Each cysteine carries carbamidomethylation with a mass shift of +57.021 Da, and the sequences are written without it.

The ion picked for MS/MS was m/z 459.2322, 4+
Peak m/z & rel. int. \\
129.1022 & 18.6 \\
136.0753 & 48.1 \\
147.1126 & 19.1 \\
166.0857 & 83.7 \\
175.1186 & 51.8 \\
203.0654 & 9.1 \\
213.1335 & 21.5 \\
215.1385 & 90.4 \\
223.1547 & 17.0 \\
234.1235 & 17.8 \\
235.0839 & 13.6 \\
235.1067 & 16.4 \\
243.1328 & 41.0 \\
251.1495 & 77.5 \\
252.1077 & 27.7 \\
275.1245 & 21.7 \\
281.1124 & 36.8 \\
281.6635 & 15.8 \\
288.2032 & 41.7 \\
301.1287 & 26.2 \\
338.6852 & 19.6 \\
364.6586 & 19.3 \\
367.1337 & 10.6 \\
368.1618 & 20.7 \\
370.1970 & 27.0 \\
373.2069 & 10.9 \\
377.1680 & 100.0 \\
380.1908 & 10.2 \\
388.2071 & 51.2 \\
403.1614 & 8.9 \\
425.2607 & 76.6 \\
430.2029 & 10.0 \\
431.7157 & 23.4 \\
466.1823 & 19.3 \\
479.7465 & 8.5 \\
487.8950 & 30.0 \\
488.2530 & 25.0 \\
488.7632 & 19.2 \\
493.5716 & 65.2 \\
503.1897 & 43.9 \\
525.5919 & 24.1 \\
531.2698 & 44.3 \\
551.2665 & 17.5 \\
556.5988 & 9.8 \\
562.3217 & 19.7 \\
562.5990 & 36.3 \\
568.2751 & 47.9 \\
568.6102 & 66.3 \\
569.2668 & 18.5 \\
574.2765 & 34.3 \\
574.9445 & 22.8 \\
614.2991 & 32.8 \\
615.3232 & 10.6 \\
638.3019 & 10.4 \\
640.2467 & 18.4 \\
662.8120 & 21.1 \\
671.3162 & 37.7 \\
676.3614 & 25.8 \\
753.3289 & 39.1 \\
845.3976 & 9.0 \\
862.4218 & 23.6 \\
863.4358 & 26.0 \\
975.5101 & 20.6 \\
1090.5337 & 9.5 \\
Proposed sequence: IELHNHDLGENHHLR
Estimated probability: 99%
Source protein: Polypyrimidine tract-binding protein 3 (PTBP3, O95758)
Position in protein: 530-544
Organism: Homo sapiens
Precursor neutral mass: 1832.900 Da
Order not fixed by the main ion series: G9-E10
Annotation:
y1+ +R	175.12
y2+ +L	288.20
y3+ +H	425.26
y3++	213.13
y4+ +H	562.32
y4++	281.66
y5+ +N	676.36
y5++	338.69
y7+ +GE	862.42
y7++	431.72
y8+ +L	975.51
y8++	488.25
y9+ +D	1090.53
y10++ +H	614.30
y11++ +N	671.32
y12+++ +H	493.57
y13+++ +L	531.27
y14+++ +E	574.28
b2+ +IE	243.13
b7++	430.20
y7-NH3+	845.40
y8-NH3++	479.75
y11-NH3++	662.81
a2+	215.14
internal LH-CO	223.15
internal LH	251.15
internal HN	252.11
internal HH	275.12
internal NHD	367.13
internal ELH	380.19
internal HHL	388.21

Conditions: The biological material was derived from Homo sapiens. The sample: strain: K562; treatment: none (nuclear proteome); extract: nuclear extract, FASP digest; method: label-free, SAX fractionation; fraction: SAX pH 6. Spectra were acquired by HCD fragmentation.